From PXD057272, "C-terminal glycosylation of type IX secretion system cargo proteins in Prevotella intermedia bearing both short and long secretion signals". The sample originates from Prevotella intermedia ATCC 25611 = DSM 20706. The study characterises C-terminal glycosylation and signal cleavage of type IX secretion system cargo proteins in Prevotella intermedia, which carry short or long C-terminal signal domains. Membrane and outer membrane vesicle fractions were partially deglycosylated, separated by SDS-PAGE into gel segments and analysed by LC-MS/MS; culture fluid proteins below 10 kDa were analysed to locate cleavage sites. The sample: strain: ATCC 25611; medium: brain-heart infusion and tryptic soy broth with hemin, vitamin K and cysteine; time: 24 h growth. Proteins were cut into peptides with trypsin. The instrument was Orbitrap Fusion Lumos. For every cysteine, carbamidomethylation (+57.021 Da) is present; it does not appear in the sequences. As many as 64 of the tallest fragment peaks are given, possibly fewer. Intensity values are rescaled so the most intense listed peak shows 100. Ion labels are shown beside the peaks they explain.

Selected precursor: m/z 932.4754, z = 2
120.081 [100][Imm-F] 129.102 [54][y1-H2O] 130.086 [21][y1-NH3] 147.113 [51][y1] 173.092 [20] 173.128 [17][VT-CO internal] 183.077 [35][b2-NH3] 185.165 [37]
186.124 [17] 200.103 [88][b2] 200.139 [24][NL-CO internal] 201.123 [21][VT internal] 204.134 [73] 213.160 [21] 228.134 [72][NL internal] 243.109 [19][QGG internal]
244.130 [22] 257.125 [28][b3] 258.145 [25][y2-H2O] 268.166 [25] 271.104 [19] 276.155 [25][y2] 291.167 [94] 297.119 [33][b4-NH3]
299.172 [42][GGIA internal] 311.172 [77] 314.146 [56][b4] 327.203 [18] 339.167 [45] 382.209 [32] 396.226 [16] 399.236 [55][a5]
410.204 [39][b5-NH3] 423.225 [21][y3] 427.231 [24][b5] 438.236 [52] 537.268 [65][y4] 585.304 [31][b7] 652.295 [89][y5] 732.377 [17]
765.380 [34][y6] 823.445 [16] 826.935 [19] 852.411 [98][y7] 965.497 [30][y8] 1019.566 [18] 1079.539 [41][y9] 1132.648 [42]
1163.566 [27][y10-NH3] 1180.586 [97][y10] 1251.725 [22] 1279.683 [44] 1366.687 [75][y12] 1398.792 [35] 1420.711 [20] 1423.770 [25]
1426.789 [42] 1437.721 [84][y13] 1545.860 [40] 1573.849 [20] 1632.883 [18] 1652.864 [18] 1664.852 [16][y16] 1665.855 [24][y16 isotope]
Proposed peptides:
#1 AQGGIASVTNLSIDNFEK (firm)
PTMs: none
Molecular formula: C80H130N22O29
Theoretical neutral mass: 1862.9374 Da
Precursor mass error: -0.6 ppm
Cleavages seen: 16 of 17
Residues whose order the peaks leave open: A1-Q2
Probable second peptide in the scan: IVNNPERPVLFFFSGK, 2+, precursor 932.51. Ions: y2 at 204.134, b2 at 213.160, y3 at 291.167, b3 at 327.203, y4 at 438.236, y6 at 732.377, b7 at 823.445, b9 at 1019.566, b10 at 1132.648, y12 at 1423.770, b12 at 1426.789, b13 at 1573.849